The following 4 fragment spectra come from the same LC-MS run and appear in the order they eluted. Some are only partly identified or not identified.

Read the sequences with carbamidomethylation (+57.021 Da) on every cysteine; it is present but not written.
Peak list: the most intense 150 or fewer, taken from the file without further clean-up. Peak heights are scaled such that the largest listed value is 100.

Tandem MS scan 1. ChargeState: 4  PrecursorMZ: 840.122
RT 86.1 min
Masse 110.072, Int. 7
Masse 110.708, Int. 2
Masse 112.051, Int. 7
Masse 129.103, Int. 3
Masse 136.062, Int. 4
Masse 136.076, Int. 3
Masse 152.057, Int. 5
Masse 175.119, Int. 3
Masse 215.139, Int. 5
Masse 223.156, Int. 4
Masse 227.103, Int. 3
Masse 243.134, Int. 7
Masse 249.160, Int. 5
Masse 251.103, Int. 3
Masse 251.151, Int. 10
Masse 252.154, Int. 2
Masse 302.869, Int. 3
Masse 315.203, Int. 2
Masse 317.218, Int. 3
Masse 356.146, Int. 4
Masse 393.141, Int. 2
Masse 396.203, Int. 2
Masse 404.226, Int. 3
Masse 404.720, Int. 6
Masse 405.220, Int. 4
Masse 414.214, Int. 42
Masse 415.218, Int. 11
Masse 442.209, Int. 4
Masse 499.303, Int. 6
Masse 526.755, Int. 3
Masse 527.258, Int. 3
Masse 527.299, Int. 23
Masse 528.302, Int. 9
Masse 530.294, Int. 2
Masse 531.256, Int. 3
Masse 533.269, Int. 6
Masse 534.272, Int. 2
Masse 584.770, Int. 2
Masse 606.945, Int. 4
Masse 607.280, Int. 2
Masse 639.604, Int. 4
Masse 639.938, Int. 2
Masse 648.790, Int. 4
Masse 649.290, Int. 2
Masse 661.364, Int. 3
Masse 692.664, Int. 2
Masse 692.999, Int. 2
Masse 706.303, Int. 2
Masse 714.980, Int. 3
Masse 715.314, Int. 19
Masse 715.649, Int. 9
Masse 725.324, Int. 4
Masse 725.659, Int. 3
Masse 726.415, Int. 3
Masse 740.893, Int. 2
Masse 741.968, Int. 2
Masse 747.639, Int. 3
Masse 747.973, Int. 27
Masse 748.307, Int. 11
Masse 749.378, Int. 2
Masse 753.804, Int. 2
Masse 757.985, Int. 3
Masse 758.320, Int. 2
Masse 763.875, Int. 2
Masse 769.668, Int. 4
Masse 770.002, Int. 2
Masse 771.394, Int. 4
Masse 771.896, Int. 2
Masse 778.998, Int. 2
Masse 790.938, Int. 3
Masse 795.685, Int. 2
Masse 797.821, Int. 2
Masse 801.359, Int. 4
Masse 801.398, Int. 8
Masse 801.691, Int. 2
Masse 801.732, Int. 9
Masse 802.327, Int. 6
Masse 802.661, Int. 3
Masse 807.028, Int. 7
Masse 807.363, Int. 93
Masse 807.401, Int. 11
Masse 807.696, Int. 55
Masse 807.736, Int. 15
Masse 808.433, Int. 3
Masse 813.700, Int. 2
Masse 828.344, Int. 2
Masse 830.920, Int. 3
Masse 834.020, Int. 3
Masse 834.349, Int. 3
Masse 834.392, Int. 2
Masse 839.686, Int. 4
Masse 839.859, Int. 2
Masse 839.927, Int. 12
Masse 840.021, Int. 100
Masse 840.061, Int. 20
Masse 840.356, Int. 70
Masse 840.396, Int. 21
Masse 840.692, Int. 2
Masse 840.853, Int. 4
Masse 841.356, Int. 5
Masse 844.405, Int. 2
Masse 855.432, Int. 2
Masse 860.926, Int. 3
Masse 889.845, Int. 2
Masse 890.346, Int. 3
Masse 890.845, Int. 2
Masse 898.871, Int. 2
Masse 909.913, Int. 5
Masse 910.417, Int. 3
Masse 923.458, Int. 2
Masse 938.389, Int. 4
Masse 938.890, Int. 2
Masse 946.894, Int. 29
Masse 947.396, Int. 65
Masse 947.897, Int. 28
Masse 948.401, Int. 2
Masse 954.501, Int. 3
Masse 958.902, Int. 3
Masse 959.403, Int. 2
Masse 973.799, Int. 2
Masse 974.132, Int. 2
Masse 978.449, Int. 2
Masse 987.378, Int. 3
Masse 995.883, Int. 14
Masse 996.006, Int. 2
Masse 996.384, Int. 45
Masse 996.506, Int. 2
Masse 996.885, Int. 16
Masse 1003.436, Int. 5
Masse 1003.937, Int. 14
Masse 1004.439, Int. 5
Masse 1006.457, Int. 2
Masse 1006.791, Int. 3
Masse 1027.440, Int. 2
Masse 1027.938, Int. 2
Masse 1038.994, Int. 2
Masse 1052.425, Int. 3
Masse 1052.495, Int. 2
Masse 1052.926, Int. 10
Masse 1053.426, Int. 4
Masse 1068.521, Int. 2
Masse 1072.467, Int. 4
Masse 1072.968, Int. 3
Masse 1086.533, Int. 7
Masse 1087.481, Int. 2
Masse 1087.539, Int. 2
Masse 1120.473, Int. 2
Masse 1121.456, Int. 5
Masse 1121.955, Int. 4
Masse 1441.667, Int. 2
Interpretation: LELDGEKETAPEEPGS[+79.9663]PAKS[+79.9663]APAS[+79.9663]PVQSPAK (moderate)
Matched peaks:
| m/z | ion |
|---|---|
| 129.103 | y1-H2O |
| 215.139 | a2 |
| 243.134 | b2 |
| 315.203 | y3 |
| 530.294 | y5 |
| 531.256 | y10^2 |
| 639.604 | y18^3 |
| 639.938 | y18^3 iso1 |
| 726.415 | y7 |
| 749.378 | y15-H3PO4^2 |
| 757.985 | y21^3 |
| 758.320 | y21^3 iso1 |
| 909.913 | y18-H3PO4^2 |
| 910.417 | y18-H3PO4^2 iso1 |
| 958.902 | y18^2 |
| 959.403 | y18^2 iso1 |
| 1068.521 | b10-H2O |
| 1086.533 | b10 |
| 1087.481 | y21-H3PO4^2 |
| 1087.539 | b10 iso1 |
| 1441.667 | b13 |

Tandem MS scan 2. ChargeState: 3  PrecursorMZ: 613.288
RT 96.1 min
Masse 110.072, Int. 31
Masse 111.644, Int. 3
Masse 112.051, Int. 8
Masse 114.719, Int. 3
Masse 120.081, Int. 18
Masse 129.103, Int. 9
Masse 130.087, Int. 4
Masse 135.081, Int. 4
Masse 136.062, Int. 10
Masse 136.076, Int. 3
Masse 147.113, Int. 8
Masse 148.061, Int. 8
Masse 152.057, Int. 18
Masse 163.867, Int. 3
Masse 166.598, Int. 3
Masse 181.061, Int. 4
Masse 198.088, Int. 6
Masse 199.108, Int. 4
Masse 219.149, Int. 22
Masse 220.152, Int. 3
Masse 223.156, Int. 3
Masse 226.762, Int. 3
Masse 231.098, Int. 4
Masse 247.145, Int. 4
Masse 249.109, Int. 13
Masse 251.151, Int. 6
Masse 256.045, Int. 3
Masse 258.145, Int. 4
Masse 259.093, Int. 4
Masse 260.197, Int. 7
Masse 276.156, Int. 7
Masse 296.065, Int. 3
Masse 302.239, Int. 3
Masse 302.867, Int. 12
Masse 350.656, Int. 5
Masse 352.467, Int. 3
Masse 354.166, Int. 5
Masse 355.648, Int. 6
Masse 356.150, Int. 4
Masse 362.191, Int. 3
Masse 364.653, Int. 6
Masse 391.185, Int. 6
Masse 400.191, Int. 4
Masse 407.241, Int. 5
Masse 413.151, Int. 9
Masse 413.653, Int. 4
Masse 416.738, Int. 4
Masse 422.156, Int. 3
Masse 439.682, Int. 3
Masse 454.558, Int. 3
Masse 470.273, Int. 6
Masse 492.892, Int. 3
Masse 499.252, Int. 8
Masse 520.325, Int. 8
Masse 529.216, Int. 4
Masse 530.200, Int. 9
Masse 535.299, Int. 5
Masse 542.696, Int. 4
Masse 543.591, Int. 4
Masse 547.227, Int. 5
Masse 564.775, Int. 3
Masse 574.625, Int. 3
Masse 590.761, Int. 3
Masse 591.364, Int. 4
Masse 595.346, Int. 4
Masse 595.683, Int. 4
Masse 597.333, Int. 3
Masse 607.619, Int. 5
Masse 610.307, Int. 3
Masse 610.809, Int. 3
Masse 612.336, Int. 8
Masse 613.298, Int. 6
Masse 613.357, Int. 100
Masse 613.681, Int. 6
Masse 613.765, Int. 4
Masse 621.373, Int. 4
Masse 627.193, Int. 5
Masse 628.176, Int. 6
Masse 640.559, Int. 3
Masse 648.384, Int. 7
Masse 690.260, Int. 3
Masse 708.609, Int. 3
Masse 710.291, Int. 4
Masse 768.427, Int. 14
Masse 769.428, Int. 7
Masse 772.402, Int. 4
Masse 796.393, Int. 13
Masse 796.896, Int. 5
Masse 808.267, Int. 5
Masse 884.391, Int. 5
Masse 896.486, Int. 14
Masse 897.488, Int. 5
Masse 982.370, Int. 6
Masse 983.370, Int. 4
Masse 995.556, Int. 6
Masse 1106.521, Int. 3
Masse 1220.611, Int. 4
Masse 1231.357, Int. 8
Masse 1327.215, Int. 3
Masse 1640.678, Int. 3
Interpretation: QS[+79.9663]PDHPTVGAGVLHITE (very strong)
Matched peaks:
| m/z | ion |
|---|---|
| 110.072 | Imm-H |
| 148.061 | y1 |
| 198.088 | b2-H3PO4 |
| 231.098 | y2-H2O |
| 249.109 | y2 |
| 258.145 | int. TVG |
| 296.065 | b2 |
| 362.191 | y3 |
| 407.241 | int. GVLH |
| 413.151 | b7-H2O^2 |
| 413.653 | b7-H2O^2 iso1 |
| 422.156 | b7^2 |
| 499.252 | y4 |
| 547.227 | b5-H3PO4 |
| 564.775 | b12-H3PO4^2 |
| 597.333 | y12^2 |
| 607.619 | precursor-NH3^3 |
| 627.193 | b5-H2O |
| 628.176 | b5-NH3 |
| 768.427 | y7 |
| 769.428 | y7 iso1 |
| 896.486 | y9 |
| 897.488 | y9 iso1 |
| 982.370 | b9-NH3 |
| 983.370 | b9-NH3 iso1 |
| 995.556 | y10 |

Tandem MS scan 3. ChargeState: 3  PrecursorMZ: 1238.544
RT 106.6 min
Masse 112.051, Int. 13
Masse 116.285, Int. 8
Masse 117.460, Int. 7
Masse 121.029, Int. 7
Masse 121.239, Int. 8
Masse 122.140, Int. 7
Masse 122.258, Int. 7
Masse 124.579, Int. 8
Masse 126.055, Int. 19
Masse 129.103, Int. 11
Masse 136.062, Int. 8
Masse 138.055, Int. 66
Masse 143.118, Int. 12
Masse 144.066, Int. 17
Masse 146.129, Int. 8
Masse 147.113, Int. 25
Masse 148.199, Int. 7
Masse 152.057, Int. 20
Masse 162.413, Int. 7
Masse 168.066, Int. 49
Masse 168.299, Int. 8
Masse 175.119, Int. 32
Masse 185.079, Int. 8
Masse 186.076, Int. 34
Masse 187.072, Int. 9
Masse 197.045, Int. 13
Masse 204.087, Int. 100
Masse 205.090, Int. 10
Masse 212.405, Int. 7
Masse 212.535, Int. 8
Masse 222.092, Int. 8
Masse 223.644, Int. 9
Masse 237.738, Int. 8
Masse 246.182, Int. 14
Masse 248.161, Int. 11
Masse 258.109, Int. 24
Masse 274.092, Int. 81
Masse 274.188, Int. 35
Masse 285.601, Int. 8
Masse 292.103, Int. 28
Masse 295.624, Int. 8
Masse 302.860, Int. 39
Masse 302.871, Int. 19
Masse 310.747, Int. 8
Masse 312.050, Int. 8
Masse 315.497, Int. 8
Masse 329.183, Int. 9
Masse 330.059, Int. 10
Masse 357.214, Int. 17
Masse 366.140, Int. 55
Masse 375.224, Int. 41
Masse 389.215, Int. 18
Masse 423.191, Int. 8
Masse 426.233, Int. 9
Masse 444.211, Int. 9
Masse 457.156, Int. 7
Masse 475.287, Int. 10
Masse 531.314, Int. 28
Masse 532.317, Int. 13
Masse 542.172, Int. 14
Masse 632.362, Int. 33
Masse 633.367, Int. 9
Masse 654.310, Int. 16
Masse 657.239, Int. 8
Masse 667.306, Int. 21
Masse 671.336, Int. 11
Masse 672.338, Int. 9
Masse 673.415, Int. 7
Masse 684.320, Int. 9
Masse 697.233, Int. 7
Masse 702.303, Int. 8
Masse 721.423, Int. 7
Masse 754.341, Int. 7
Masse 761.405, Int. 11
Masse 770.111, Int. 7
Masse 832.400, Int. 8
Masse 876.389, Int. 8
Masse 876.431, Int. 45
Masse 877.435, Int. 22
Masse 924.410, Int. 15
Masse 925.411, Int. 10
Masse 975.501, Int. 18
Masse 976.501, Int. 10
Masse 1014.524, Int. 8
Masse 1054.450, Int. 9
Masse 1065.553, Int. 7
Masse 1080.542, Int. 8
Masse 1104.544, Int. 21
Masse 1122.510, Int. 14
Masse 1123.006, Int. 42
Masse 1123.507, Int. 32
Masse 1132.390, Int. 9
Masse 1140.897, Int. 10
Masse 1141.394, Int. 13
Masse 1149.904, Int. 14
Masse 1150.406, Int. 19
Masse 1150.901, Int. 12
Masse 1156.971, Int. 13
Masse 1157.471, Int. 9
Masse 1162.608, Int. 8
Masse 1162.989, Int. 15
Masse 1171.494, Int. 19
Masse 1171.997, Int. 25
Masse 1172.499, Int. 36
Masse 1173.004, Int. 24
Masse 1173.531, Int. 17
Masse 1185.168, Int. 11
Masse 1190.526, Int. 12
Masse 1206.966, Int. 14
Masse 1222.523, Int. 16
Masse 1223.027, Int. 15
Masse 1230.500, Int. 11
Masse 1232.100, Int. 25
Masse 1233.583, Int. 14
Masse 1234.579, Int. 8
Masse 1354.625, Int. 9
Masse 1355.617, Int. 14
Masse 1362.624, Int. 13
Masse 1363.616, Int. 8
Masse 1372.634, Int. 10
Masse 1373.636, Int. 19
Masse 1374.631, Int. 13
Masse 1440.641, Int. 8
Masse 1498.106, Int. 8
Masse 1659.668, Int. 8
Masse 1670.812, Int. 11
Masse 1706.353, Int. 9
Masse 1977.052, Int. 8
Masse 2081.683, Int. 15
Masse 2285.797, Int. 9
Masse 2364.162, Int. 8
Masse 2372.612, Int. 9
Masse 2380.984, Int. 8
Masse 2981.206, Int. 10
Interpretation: GEAVSNIQENTQTPTVQEES[+79.9663]EEEEVDETGVEVK (strong); else GEAVSNIQENTQTPT[+79.9663]VQEESEEEEVDETGVEVK (very weak)
The fragments leave the site open.
Matched peaks under the best match:
| m/z | ion |
|---|---|
| 129.103 | y1-H2O |
| 147.113 | y1 |
| 187.072 | b2 |
| 246.182 | y2 |
| 258.109 | b3 |
| 329.183 | int. TVQ |
| 357.214 | y3-H2O |
| 375.224 | y3 |
| 426.233 | int. PTVQ |
| 444.211 | b5 |
| 531.314 | y5 |
| 532.317 | y5 iso1 |
| 632.362 | y6 |
| 633.367 | y6 iso1 |
| 654.310 | b7-NH3 |
| 671.336 | b7 |
| 672.338 | b7 iso1 |
| 684.320 | int. PTVQEE |
| 761.405 | y7 |
| 876.431 | y8 |
| 877.435 | y8 iso1 |
| 975.501 | y9 |
| 976.501 | y9 iso1 |
| 1104.544 | y10 |
| 1122.510 | y20-H3PO4^2 |
| 1162.989 | y20-NH3^2 |
| 1171.494 | y20^2 |
| 1171.997 | y20^2 iso1 |
| 1172.499 | y20^2 iso2 |
| 1173.004 | y20^2 iso3 |
| 1233.583 | y11 |
| 1234.579 | y11 iso1 |
| 1354.625 | b13-H2O |
| 1355.617 | b13-NH3 |
| 1362.624 | y12 |
| 1363.616 | y12 iso1 |
| 1372.634 | b13 |

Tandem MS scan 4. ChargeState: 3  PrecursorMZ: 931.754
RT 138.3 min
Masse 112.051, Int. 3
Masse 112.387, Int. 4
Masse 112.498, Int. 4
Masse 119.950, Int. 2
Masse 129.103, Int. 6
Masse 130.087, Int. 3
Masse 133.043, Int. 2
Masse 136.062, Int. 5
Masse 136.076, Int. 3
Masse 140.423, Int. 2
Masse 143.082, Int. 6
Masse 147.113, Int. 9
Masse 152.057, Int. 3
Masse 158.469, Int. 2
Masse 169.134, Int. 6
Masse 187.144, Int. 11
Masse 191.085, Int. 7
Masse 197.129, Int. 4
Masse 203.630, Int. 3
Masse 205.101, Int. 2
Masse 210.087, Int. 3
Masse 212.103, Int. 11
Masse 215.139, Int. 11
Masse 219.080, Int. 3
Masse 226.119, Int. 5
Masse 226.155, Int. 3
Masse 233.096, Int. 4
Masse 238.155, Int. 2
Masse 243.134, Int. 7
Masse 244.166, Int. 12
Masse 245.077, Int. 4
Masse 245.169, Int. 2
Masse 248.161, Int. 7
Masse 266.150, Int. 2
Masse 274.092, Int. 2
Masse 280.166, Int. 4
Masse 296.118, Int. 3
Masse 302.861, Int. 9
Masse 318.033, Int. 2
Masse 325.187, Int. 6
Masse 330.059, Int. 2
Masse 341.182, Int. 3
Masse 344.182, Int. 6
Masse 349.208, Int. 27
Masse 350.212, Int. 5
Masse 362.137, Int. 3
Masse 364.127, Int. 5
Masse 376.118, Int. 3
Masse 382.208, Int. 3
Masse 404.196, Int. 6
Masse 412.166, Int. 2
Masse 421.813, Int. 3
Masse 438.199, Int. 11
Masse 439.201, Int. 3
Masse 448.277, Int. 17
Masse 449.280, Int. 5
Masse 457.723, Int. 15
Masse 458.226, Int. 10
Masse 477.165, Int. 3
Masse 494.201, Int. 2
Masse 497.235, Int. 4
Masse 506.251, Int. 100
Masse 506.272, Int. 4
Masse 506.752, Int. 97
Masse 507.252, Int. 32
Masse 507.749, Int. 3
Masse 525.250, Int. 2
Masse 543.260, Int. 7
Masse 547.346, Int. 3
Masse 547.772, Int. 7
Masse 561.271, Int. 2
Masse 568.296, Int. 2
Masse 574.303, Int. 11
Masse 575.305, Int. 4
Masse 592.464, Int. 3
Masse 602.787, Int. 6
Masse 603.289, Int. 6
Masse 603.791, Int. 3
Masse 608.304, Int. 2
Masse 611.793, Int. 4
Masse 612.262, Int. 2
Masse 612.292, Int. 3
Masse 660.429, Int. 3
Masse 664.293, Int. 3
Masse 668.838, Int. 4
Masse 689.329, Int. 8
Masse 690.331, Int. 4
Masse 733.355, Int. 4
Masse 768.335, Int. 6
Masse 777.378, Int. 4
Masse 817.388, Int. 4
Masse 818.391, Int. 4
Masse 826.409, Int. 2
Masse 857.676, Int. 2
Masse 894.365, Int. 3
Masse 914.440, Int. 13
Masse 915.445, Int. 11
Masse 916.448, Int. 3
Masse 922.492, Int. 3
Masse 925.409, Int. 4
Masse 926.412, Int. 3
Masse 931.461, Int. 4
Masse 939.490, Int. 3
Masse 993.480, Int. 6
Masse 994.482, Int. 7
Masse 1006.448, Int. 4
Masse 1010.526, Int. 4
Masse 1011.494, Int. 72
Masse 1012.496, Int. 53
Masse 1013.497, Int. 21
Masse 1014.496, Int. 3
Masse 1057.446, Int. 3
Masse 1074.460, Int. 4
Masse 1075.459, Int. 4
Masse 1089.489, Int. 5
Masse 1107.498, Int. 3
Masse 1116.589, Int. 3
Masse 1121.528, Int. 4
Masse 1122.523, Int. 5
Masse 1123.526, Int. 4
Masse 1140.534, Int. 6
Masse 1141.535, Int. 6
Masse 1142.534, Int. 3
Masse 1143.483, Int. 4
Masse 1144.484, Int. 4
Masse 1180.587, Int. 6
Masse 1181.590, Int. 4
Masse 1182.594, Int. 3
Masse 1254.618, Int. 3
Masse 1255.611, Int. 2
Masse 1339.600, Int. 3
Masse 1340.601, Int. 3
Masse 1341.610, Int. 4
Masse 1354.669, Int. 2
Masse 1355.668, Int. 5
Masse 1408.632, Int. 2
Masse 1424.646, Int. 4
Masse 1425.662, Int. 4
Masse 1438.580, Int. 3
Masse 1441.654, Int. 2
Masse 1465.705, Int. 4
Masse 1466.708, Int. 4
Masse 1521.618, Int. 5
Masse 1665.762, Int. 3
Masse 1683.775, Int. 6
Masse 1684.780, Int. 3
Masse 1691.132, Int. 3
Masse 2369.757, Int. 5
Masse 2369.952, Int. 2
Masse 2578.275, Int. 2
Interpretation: ASS[+79.9663]PVEELLTMEDEGNSDM[+15.9949]LVVTTK isolated at M+2 (moderate); else AS[+79.9663]SPVEELLTMEDEGNSDM[+15.9949]LVVTTK isolated at M+2 (very weak)
The fragments leave the site open.
Matched peaks under the best match:
| m/z | ion |
|---|---|
| 129.103 | y1-H2O |
| 130.087 | y1-NH3 |
| 147.113 | y1 |
| 248.161 | y2 |
| 349.208 | y3 |
| 350.212 | y3 iso1 |
| 448.277 | y4 |
| 449.280 | y4 iso1 |
| 547.346 | y5 |
| 660.429 | y6 |
| 922.492 | y8 |
| 925.409 | precursor-NH3^3 |
| 1006.448 | b9 |
| 1089.489 | b10-H2O |
| 1107.498 | b10 |
| 1116.589 | y11-CH4SO |
| 1180.587 | y11 |
| 1181.590 | y11 iso1 |
| 1182.594 | y11 iso2 |
| 1424.646 | y13 |

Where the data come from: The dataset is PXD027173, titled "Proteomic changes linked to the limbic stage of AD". Source organism: Homo sapiens. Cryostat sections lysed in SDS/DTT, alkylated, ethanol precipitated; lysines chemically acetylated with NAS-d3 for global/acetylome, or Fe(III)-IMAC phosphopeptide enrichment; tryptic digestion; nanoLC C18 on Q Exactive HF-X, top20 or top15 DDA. Recorded for this sample: material: brain tissue, entorhinal cortex; clinical group: Alzheimer's disease (Braak stage III-IV); extract: Fe(III)-IMAC phosphopeptide enrichment. Proteolytic enzyme: trypsin. Fragmentation technique: HCD.